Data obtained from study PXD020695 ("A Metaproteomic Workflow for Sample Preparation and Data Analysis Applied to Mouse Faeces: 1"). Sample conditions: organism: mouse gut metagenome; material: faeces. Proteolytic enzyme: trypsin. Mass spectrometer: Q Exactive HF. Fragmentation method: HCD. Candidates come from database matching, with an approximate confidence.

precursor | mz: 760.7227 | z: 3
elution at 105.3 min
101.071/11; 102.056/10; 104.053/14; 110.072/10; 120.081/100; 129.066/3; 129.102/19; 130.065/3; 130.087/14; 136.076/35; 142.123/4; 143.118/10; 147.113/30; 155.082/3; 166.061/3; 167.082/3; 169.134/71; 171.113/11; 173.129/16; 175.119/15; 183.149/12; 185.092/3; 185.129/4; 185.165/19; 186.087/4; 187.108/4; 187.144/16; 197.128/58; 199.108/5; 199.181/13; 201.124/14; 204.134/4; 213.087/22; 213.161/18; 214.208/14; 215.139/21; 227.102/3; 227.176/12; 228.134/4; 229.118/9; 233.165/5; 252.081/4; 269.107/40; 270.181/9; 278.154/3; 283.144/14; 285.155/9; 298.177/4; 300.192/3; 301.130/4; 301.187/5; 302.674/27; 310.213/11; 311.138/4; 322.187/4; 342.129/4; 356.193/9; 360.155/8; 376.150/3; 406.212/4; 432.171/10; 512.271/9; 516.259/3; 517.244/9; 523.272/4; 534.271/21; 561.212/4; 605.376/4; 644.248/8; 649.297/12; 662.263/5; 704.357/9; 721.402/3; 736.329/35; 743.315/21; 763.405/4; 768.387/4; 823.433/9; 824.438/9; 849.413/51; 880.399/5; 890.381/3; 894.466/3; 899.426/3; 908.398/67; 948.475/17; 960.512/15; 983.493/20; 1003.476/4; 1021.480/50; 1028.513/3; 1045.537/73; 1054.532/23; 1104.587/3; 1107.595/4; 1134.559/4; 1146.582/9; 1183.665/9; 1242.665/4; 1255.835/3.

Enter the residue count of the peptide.
19 residues.

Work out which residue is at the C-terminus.
Lysine (K).

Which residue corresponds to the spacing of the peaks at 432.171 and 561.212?
Here the gap is 129.041, a match for glutamate (E) with its residue mass of 129.043.

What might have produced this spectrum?
  MHYETVFILTPVLSDQQMK	near certain, 99%

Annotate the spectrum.
imm Q (101.071) | imm E (102.056) | imm M (104.053) | imm H (110.072) | imm F (120.081) | y(1)-H2O (129.102) | y(1)-NH3 (130.087) | imm Y (136.076) | y(1) (147.113) | int PV-CO (169.134) | int TP-CO (171.113) | int TV-CO (173.129) | int VL-CO (185.165) | int LT-CO (187.144) | int PV (197.128) | int TP (199.108) | int IL-CO (199.181) | int TV (201.124) | int VL (213.161) | int LT (215.139) | int IL (227.176) | b(2) (269.107) | y(2) (278.154) | int TPV (298.177) | int VLS (300.192) | int HY (301.130) | int PVL (310.213) | y(6)-NH3 2+ (360.155) | y(3) (406.212) | b(3) (432.171) | int PVLSD (512.271) | y(4)-H2O (516.259) | y(4)-NH3 (517.244) | y(9) 2+ (523.272) | y(4) (534.271) | b(4) (561.212) | b(5)-H2O (644.248) | y(5) (649.297) | b(5) (662.263) | y(6) (736.329) | b(6)-H2O (743.315) | y(7) (849.413) | a(7) (880.399) | b(7)-H2O (890.381) | b(7) (908.398) | y(8) (948.475) | b(8)-H2O (1003.476) | b(8) (1021.480) | y(9)-NH3 (1028.513) | y(9) (1045.537) | b(9) (1134.559) | y(10) (1146.582)

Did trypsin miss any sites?
It has none.